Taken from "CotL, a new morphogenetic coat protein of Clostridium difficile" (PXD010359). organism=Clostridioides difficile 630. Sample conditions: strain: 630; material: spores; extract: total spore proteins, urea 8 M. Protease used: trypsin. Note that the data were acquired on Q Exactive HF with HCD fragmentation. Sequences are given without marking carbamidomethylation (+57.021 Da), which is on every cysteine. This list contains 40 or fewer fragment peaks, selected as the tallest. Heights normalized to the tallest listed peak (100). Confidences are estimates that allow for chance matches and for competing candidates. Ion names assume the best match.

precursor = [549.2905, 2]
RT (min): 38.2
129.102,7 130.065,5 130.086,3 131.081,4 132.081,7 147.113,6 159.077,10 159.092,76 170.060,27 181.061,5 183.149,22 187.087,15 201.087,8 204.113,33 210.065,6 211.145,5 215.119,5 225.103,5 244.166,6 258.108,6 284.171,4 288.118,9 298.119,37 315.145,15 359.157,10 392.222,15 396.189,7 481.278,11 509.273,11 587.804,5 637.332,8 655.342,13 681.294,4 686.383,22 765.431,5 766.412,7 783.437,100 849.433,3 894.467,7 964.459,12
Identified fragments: 783.437: y(7); 159.092: imm. W; 298.119: b(2)-NH3; 686.383: y(6); 315.145: b(2); 392.222: y(7)++; 509.273: PPSNI internal; 637.332: PPSNIQ internal; 129.102: y(1)-H2O; 396.189: PPSN internal; 894.467: y(8)-NH3; 766.412: y(7)-NH3; 147.113: y(1); 765.431: y(7)-H2O; 130.086: y(1)-NH3
Suggested sequence: WQPPSNIQK
How sure: 90%
Alternative assignments: none found
PTMs: none
Share of listed intensity explained: 57%
Cleavages seen: 3 of 8
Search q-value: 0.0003
Protein's organism: Clostridioides difficile
Precursor neutral mass: 1096.566 Da
Order not shown by the fragments: W1-Q2, P4-Q8